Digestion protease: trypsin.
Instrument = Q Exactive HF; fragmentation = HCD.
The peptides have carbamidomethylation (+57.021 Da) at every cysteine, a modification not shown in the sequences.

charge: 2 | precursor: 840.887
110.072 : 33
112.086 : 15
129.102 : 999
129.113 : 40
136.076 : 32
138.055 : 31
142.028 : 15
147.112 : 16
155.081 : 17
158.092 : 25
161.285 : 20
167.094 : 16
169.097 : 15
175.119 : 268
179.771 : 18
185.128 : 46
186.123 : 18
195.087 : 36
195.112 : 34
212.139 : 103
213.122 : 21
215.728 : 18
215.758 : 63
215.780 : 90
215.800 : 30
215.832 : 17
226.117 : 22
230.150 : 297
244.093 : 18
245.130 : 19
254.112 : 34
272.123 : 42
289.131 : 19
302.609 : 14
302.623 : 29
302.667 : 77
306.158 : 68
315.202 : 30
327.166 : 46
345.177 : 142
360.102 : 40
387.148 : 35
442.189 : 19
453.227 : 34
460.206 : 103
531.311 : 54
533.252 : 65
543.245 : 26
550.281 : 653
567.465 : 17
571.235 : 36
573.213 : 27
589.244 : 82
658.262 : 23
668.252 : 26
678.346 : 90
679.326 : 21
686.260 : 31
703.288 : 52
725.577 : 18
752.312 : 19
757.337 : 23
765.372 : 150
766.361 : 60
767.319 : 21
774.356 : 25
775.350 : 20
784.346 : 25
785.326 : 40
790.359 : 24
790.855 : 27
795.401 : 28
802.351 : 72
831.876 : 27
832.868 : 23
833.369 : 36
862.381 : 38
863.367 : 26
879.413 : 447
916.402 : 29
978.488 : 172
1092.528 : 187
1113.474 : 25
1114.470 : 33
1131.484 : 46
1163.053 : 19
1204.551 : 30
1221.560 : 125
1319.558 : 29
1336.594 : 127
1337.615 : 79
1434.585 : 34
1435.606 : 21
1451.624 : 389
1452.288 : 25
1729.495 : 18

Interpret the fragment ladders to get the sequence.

With a charge of 2+, the precursor at m/z 840.887 amounts to 1679.759 Da as a neutral molecule.

The y series goes from the C-terminus, and its starting value is water plus a proton (19.018):
y1 175.119: +156.101 = R
y2 306.158: +131.039 = M
y3 453.227: +147.069 = F
y4 550.281: +97.054 = P
y5 678.346: +128.065 = Q
y6 765.372: +87.026 = S
y7 879.413: +114.041 = N
y8 978.488: +99.075 = V
y9 1092.528: +114.040 = N
y10 1221.560: +129.032 = E
y11 1336.594: +115.034 = D
y12 1451.624: +115.030 = D
Spacing between the final y ion and MH+: 229.14 = perhaps K + T (order unknown)

b series, read from the N-terminus, starting from a proton (1.007):
b2 230.150: +229.143 = perhaps K + T (order unknown)
b3 345.177: +115.027 = D
b4 460.206: +115.029 = D
b5 589.244: +129.038 = E
b6 703.288: +114.044 = N
b7 802.351: +99.063 = V
b8 916.402: +114.051 = N
b10 1131.484: +215.082 = perhaps N + T, or Q + S (order unknown)

The steps fix {229.143}DDENVNSQPFMR, where a mass stands for residues that they leave open.

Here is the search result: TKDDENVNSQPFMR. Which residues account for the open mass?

The gap of 229.143 is TK, calculated 229.143.
Its calculated mass is 1679.757 Da, and the precursor gives 1679.759.

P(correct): 99%
Peak assignments: 175.119 (y1), 306.158 (y2), 453.227 (y3), 550.281 (y4), 678.346 (y5), 765.372 (y6), 879.413 (y7), 978.488 (y8), 1092.528 (y9), 1221.560 (y10), 1336.594 (y11), 1451.624 (y12), 790.359 (y13^2+), 230.150 (b2), 345.177 (b3), 460.206 (b4), 589.244 (b5), 703.288 (b6), 802.351 (b7), 916.402 (b8), 1131.484 (b10), 158.092 (y1-NH3), 289.131 (y2-NH3), 533.252 (y4-NH3), 862.381 (y7-NH3), 1204.551 (y10-NH3), 1319.558 (y11-NH3), 1434.585 (y12-NH3), 212.139 (b2-H2O), 213.122 (b2-NH3), 327.166 (b3-H2O), 442.189 (b4-H2O), 571.235 (b5-H2O), 686.260 (b6-NH3), 784.346 (b7-H2O), 785.326 (b7-NH3), 1113.474 (b10-H2O), 1114.470 (b10-NH3), 831.876 (p-H2O^2+), 226.117 (internal-QP), 244.093 (internal-EN), 245.130 (internal-PF), 360.102 (internal-DDE), 112.086 (imm. R-NH3), 129.113 (imm. R), 790.855 (y13^2+ iso1)